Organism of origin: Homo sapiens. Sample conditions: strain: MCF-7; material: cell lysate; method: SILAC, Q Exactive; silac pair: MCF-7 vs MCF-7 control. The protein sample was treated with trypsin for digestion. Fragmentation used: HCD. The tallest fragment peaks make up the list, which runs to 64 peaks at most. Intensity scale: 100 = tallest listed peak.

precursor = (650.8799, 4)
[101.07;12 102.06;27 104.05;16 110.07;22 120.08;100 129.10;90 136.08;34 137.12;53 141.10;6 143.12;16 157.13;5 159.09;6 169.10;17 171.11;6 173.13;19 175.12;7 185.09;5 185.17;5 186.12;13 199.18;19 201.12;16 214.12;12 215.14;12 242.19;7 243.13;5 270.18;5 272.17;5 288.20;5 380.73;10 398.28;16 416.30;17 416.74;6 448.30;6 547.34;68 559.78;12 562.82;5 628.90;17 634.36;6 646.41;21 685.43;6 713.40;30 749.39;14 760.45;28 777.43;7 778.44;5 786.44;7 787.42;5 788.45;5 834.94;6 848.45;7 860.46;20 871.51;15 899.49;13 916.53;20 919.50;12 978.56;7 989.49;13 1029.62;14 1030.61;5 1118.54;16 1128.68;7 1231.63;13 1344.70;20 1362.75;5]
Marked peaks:
416.30	y3+ +LRK
547.34	y4+ +M
646.41	y5+ +V
760.45	y6+ +N
380.73	y6++
916.53	y8+ +GV
1029.62	y9+ +L
1128.68	y10+ +V
628.90	y11++ +K
713.40	b6+
860.46	b7+ +F
989.49	b8+ +E
1118.54	b9+ +E
559.78	b9++
1231.63	b10+ +L
1344.70	b11+ +L
786.44	b13++ +KV
871.51	b15++ +LG
129.10	y1-H2O+
777.43	b13-H2O++
199.18	a2+
143.12	int(LG-CO)
171.11	int(LG)
186.12	int(VN-CO)
214.12	int(VN)
215.14	int(EL-CO)
242.19	int(LK)
243.13	int(EL)
270.18	int(VLG)
398.28	int(KVLG)
102.06	E immonium
104.05	M immonium
120.08	F immonium
Candidate: IIRSENFEELLKVLGVNVMLRK (99%)
Monoisotopic mass: 2599.4884 Da
Cleavages seen: 14 of 21
Neutral mass: 2599.490 Da
Stretches of unproven order: I1-N6, L20-K22